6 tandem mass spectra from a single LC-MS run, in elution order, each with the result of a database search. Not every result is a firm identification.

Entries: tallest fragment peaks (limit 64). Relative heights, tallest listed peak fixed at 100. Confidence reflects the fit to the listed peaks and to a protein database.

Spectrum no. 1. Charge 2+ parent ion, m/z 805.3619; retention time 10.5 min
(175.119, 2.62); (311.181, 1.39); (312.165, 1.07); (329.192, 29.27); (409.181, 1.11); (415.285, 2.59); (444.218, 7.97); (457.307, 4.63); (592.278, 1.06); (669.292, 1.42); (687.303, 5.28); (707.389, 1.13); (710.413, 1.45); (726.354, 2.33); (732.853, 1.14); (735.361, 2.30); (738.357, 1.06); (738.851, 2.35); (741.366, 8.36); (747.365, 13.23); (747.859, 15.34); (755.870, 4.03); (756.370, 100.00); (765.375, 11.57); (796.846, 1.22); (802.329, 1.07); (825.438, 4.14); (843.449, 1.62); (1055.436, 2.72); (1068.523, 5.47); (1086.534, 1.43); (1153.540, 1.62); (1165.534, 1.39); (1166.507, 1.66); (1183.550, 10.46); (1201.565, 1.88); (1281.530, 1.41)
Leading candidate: (+229.16)-ARPSS(+79.97)DQDDGPR
Confidence: 0.55
Other possibilities: (+229.16)-ARPS(+79.97)SDQDDGPR [0.45]
The peaks do not settle the modification site.
Assigned peaks under the best match:
(175.119, 2.62) <y(1)>; (311.181, 1.39) <y(3)-H2O>; (312.165, 1.07) <y(3)-NH3>; (329.192, 29.27) <y(3)>; (409.181, 1.11) <?>; (415.285, 2.59) <?>; (444.218, 7.97) <y(4)>; (457.307, 4.63) <b(2)>; (592.278, 1.06) <b(9)-H3PO4^2>; (669.292, 1.42) <y(6)-H2O>; (687.303, 5.28) <y(6)>; (707.389, 1.13) <?>; (710.413, 1.45) <b(5)-H3PO4>; (726.354, 2.33) <?>; (732.853, 1.14) <?>; (735.361, 2.30) <?>; (738.357, 1.06) <?>; (738.851, 2.35) <?>; (741.366, 8.36) <?>; (747.365, 13.23) <?>; (747.859, 15.34) <?>; (755.870, 4.03) <?>; (756.370, 100.00) <p-H3PO4^2>; (765.375, 11.57) <?>; (796.846, 1.22) <p-NH3^2>; (802.329, 1.07) <y(7)>; (825.438, 4.14) <b(6)-H3PO4>; (843.449, 1.62) <?>; (1055.436, 2.72) <y(10)-H3PO4>; (1068.523, 5.47) <b(8)-H3PO4>; (1086.534, 1.43) <?>; (1153.540, 1.62) <?>; (1165.534, 1.39) <?>; (1166.507, 1.66) <b(8)>; (1183.550, 10.46) <b(9)-H3PO4>; (1201.565, 1.88) <?>; (1281.530, 1.41) <b(9)>

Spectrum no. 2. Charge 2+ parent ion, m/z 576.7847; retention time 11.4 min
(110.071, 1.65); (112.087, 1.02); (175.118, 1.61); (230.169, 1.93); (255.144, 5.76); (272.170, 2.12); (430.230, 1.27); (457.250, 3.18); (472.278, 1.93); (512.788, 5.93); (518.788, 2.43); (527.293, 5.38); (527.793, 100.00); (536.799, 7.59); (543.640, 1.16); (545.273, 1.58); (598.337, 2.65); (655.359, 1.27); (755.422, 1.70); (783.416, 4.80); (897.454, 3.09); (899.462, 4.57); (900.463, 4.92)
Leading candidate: (+229.16)-S(+79.97)ASAPASPR
Confidence: 0.70
Other possibilities: (+229.16)-SAS(+79.97)APASPR [0.30]
The peaks do not settle the modification site.
Assigned peaks under the best match:
(110.071, 1.65) <?>; (112.087, 1.02) <imm R-NH3>; (175.118, 1.61) <y(1)>; (230.169, 1.93) <intact tag>; (255.144, 5.76) <y(2)-NH3>; (272.170, 2.12) <y(2)>; (430.230, 1.27) <?>; (457.250, 3.18) <?>; (472.278, 1.93) <?>; (512.788, 5.93) <?>; (518.788, 2.43) <?>; (527.293, 5.38) <y(5)>; (527.793, 100.00) <p-H3PO4^2>; (536.799, 7.59) <?>; (543.640, 1.16) <?>; (545.273, 1.58) <?>; (598.337, 2.65) <y(6)>; (655.359, 1.27) <?>; (755.422, 1.70) <?>; (783.416, 4.80) <b(7)-H3PO4>; (897.454, 3.09) <?>; (899.462, 4.57) <?>; (900.463, 4.92) <?>

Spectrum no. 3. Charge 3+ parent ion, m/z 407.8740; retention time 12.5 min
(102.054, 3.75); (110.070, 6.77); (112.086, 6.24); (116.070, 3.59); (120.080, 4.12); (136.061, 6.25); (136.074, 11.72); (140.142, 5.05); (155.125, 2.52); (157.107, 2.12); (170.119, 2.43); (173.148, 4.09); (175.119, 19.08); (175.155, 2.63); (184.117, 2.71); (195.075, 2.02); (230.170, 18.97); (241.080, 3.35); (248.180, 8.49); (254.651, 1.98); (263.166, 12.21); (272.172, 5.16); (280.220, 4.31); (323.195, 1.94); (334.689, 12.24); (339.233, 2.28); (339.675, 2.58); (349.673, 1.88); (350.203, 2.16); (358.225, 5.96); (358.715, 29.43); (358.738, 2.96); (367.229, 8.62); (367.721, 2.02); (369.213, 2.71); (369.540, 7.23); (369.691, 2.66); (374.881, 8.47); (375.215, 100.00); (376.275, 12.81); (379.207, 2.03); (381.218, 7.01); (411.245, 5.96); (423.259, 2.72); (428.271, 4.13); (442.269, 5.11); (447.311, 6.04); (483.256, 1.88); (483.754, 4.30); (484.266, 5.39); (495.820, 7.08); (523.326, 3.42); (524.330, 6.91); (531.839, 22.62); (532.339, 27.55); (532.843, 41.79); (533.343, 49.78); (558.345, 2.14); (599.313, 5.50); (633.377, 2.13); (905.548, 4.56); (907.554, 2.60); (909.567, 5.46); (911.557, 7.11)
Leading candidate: (+229.16)-HYS(+79.97)PPRR
Confidence: 0.95
Assigned peaks:
(102.054, 3.75) <?>; (110.070, 6.77) <imm H>; (112.086, 6.24) <imm R-NH3>; (116.070, 3.59) <?>; (120.080, 4.12) <?>; (136.061, 6.25) <?>; (136.074, 11.72) <imm Y>; (140.142, 5.05) <?>; (155.125, 2.52) <?>; (157.107, 2.12) <y(1)-H2O>; (170.119, 2.43) <?>; (173.148, 4.09) <?>; (175.119, 19.08) <y(1)>; (175.155, 2.63) <?>; (184.117, 2.71) <b(1)^2>; (195.075, 2.02) <?>; (230.170, 18.97) <intact tag>; (241.080, 3.35) <?>; (248.180, 8.49) <?>; (254.651, 1.98) <y(4)-NH3^2>; (263.166, 12.21) <y(4)^2>; (272.172, 5.16) <?>; (280.220, 4.31) <?>; (323.195, 1.94) <?>; (334.689, 12.24) <?>; (339.233, 2.28) <a(1)>; (339.675, 2.58) <?>; (349.673, 1.88) <?>; (350.203, 2.16) <?>; (358.225, 5.96) <?>; (358.715, 29.43) <?>; (358.738, 2.96) <?>; (367.229, 8.62) <b(1)>; (367.721, 2.02) <?>; (369.213, 2.71) <?>; (369.540, 7.23) <?>; (369.691, 2.66) <?>; (374.881, 8.47) <?>; (375.215, 100.00) <p-H3PO4^3>; (376.275, 12.81) <?>; (379.207, 2.03) <y(6)-H3PO4^2>; (381.218, 7.01) <?>; (411.245, 5.96) <y(3)-NH3>; (423.259, 2.72) <?>; (428.271, 4.13) <y(3)>; (442.269, 5.11) <?>; (447.311, 6.04) <?>; (483.256, 1.88) <?>; (483.754, 4.30) <?>; (484.266, 5.39) <?>; (495.820, 7.08) <?>; (523.326, 3.42) <?>; (524.330, 6.91) <?>; (531.839, 22.62) <?>; (532.339, 27.55) <?>; (532.843, 41.79) <?>; (533.343, 49.78) <?>; (558.345, 2.14) <?>; (599.313, 5.50) <b(3)-H3PO4>; (633.377, 2.13) <?>; (905.548, 4.56) <?>; (907.554, 2.60) <?>; (909.567, 5.46) <?>; (911.557, 7.11) <?>

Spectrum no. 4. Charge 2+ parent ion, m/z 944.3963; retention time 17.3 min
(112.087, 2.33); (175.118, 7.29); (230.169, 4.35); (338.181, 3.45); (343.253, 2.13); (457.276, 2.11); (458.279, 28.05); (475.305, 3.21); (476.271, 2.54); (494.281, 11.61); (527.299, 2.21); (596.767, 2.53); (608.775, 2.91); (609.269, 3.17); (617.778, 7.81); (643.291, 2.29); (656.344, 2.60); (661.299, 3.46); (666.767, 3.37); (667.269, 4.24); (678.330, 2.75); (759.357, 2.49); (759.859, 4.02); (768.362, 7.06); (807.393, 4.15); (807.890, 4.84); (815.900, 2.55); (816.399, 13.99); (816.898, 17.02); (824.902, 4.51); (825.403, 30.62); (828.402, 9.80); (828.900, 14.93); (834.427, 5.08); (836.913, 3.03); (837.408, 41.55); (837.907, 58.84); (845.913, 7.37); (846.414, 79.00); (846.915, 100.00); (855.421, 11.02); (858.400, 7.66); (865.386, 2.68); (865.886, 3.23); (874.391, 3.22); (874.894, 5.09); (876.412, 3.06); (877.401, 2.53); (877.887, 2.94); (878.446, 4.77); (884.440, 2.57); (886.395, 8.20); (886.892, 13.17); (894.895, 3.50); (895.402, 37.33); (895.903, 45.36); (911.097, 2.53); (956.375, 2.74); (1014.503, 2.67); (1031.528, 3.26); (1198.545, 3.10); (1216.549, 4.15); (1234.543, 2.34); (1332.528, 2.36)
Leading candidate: (+229.16)-LDS(+79.97)ESDRS(+79.97)DRYR
Confidence: 0.90
Other possibilities: (+229.16)-LDSES(+79.97)DRS(+79.97)DRYR [0.10]
The peaks do not settle the modification site.
Assigned peaks under the best match:
(112.087, 2.33) <imm R-NH3>; (175.118, 7.29) <y(1)>; (230.169, 4.35) <intact tag>; (338.181, 3.45) <y(2)>; (343.253, 2.13) <b(1)>; (457.276, 2.11) <?>; (458.279, 28.05) <b(2)>; (475.305, 3.21) <?>; (476.271, 2.54) <y(3)-H2O>; (494.281, 11.61) <y(3)>; (527.299, 2.21) <b(3)-H3PO4>; (596.767, 2.53) <?>; (608.775, 2.91) <?>; (609.269, 3.17) <?>; (617.778, 7.81) <?>; (643.291, 2.29) <?>; (656.344, 2.60) <b(4)-H3PO4>; (661.299, 3.46) <?>; (666.767, 3.37) <y(10)-H3PO4^2>; (667.269, 4.24) <y(10)-H3PO4^2 iso1>; (678.330, 2.75) <y(5)-H3PO4>; (759.357, 2.49) <?>; (759.859, 4.02) <?>; (768.362, 7.06) <?>; (807.393, 4.15) <?>; (807.890, 4.84) <?>; (815.900, 2.55) <?>; (816.399, 13.99) <?>; (816.898, 17.02) <?>; (824.902, 4.51) <?>; (825.403, 30.62) <?>; (828.402, 9.80) <?>; (828.900, 14.93) <?>; (834.427, 5.08) <y(6)-H3PO4>; (836.913, 3.03) <?>; (837.408, 41.55) <?>; (837.907, 58.84) <?>; (845.913, 7.37) <?>; (846.414, 79.00) <?>; (846.915, 100.00) <?>; (855.421, 11.02) <?>; (858.400, 7.66) <b(6)-H3PO4>; (865.386, 2.68) <?>; (865.886, 3.23) <?>; (874.391, 3.22) <?>; (874.894, 5.09) <?>; (876.412, 3.06) <?>; (877.401, 2.53) <?>; (877.887, 2.94) <?>; (878.446, 4.77) <?>; (884.440, 2.57) <?>; (886.395, 8.20) <?>; (886.892, 13.17) <?>; (894.895, 3.50) <?>; (895.402, 37.33) <p-H3PO4^2>; (895.903, 45.36) <p-H3PO4^2 iso1>; (911.097, 2.53) <?>; (956.375, 2.74) <b(6)>; (1014.503, 2.67) <b(7)-H3PO4>; (1031.528, 3.26) <?>; (1198.545, 3.10) <?>; (1216.549, 4.15) <?>; (1234.543, 2.34) <?>; (1332.528, 2.36) <y(10)-H3PO4>

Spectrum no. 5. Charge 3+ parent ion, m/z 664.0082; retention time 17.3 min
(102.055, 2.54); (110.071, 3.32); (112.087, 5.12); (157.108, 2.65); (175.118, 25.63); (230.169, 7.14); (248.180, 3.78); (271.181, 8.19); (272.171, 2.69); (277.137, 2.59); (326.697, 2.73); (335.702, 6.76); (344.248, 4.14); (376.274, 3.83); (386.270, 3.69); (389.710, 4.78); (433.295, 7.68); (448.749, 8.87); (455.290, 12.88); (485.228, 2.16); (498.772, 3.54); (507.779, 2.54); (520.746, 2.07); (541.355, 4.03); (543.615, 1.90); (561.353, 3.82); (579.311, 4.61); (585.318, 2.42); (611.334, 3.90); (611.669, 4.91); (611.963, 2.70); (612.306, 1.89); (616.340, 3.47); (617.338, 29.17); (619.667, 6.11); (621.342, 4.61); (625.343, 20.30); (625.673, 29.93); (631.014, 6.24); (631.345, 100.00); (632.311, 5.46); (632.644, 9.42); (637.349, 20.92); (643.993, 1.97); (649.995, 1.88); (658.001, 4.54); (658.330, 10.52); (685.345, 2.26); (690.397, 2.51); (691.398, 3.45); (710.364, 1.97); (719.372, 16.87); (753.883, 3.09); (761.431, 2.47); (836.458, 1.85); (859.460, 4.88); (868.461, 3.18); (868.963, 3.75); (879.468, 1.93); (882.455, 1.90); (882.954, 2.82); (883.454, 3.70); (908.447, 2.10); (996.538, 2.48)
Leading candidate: (+229.16)-RS(+79.97)PGVGGSSPEEPIRR
Confidence: 0.75
Other possibilities: (+229.16)-RSPGVGGSS(+79.97)PEEPIRR [0.10]
The peaks do not settle the modification site.
Assigned peaks under the best match:
(102.055, 2.54) <imm E>; (110.071, 3.32) <?>; (112.087, 5.12) <imm R-NH3>; (157.108, 2.65) <y(1)-H2O>; (175.118, 25.63) <y(1)>; (230.169, 7.14) <intact tag>; (248.180, 3.78) <?>; (271.181, 8.19) <y(4)^2>; (272.171, 2.69) <?>; (277.137, 2.59) <b(2)^2>; (326.697, 2.73) <y(5)-H2O^2>; (335.702, 6.76) <y(5)^2>; (344.248, 4.14) <?>; (376.274, 3.83) <?>; (386.270, 3.69) <b(1)>; (389.710, 4.78) <?>; (433.295, 7.68) <?>; (448.749, 8.87) <y(7)^2>; (455.290, 12.88) <b(2)-H3PO4>; (485.228, 2.16) <?>; (498.772, 3.54) <b(9)-H3PO4^2>; (507.779, 2.54) <?>; (520.746, 2.07) <?>; (541.355, 4.03) <y(4)>; (543.615, 1.90) <?>; (561.353, 3.82) <?>; (579.311, 4.61) <?>; (585.318, 2.42) <?>; (611.334, 3.90) <?>; (611.669, 4.91) <?>; (611.963, 2.70) <?>; (612.306, 1.89) <?>; (616.340, 3.47) <?>; (617.338, 29.17) <?>; (619.667, 6.11) <?>; (621.342, 4.61) <?>; (625.343, 20.30) <?>; (625.673, 29.93) <?>; (631.014, 6.24) <?>; (631.345, 100.00) <p-H3PO4^3>; (632.311, 5.46) <b(3)-H2O>; (632.644, 9.42) <?>; (637.349, 20.92) <?>; (643.993, 1.97) <?>; (649.995, 1.88) <?>; (658.001, 4.54) <p-H2O^3>; (658.330, 10.52) <p-NH3^3>; (685.345, 2.26) <?>; (690.397, 2.51) <?>; (691.398, 3.45) <?>; (710.364, 1.97) <y(14)-H2O^2>; (719.372, 16.87) <y(14)^2>; (753.883, 3.09) <y(15)-H3PO4^2>; (761.431, 2.47) <?>; (836.458, 1.85) <?>; (859.460, 4.88) <b(15)-H3PO4^2>; (868.461, 3.18) <?>; (868.963, 3.75) <?>; (879.468, 1.93) <y(7)-NH3>; (882.455, 1.90) <?>; (882.954, 2.82) <?>; (883.454, 3.70) <?>; (908.447, 2.10) <b(15)^2>; (996.538, 2.48) <b(9)-H3PO4>

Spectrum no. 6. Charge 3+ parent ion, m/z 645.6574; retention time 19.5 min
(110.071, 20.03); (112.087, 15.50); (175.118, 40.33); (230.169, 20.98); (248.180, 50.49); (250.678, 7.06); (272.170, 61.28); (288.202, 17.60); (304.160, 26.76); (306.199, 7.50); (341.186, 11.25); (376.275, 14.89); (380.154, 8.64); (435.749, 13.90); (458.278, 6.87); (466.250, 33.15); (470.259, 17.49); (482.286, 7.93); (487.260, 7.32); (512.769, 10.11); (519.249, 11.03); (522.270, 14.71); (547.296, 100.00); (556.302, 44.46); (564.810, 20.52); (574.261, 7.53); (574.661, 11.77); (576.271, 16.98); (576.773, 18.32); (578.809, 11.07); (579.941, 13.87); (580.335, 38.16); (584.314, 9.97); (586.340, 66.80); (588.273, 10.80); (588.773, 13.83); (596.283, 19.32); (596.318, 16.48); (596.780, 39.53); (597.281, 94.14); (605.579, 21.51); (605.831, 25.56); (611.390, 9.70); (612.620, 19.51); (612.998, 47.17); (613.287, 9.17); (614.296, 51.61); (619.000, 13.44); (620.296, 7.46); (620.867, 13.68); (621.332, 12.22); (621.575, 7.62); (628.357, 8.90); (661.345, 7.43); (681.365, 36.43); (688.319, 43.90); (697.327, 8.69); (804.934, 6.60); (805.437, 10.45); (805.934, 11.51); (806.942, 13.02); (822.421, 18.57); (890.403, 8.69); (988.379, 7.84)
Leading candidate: (+229.16)-RRS(+79.97)PPAS(+79.97)LPPPAGSR
Confidence: 0.90
Assigned peaks:
(110.071, 20.03) <?>; (112.087, 15.50) <imm R-NH3>; (175.118, 40.33) <y(1)>; (230.169, 20.98) <intact tag>; (248.180, 50.49) <?>; (250.678, 7.06) <?>; (272.170, 61.28) <?>; (288.202, 17.60) <?>; (304.160, 26.76) <?>; (306.199, 7.50) <b(3)-H3PO4^2>; (341.186, 11.25) <y(7)^2>; (376.275, 14.89) <?>; (380.154, 8.64) <?>; (435.749, 13.90) <?>; (458.278, 6.87) <?>; (466.250, 33.15) <?>; (470.259, 17.49) <?>; (482.286, 7.93) <?>; (487.260, 7.32) <y(5)>; (512.769, 10.11) <?>; (519.249, 11.03) <?>; (522.270, 14.71) <b(7)-H3PO4^2>; (547.296, 100.00) <?>; (556.302, 44.46) <?>; (564.810, 20.52) <y(12)-H3PO4^2>; (574.261, 7.53) <?>; (574.661, 11.77) <?>; (576.271, 16.98) <?>; (576.773, 18.32) <?>; (578.809, 11.07) <b(8)-H3PO4^2>; (579.941, 13.87) <?>; (580.335, 38.16) <?>; (584.314, 9.97) <y(6)>; (586.340, 66.80) <?>; (588.273, 10.80) <?>; (588.773, 13.83) <?>; (596.283, 19.32) <?>; (596.318, 16.48) <?>; (596.780, 39.53) <?>; (597.281, 94.14) <?>; (605.579, 21.51) <?>; (605.831, 25.56) <?>; (611.390, 9.70) <b(3)-H3PO4>; (612.620, 19.51) <?>; (612.998, 47.17) <p-H3PO4^3>; (613.287, 9.17) <?>; (614.296, 51.61) <?>; (619.000, 13.44) <?>; (620.296, 7.46) <?>; (620.867, 13.68) <?>; (621.332, 12.22) <?>; (621.575, 7.62) <?>; (628.357, 8.90) <?>; (661.345, 7.43) <?>; (681.365, 36.43) <y(7)>; (688.319, 43.90) <?>; (697.327, 8.69) <?>; (804.934, 6.60) <?>; (805.437, 10.45) <?>; (805.934, 11.51) <?>; (806.942, 13.02) <?>; (822.421, 18.57) <?>; (890.403, 8.69) <?>; (988.379, 7.84) <?>

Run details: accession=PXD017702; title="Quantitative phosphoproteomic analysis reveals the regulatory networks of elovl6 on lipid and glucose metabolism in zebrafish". Origin (species): Danio rerio. Experimental condition: material: liver; extract: IMAC phosphopeptide enrichment; tmt mix: wild type and elovl6 knockout livers. Digestion: trypsin. Tandem mass spectra were obtained on Q Exactive Plus by means of HCD fragmentation.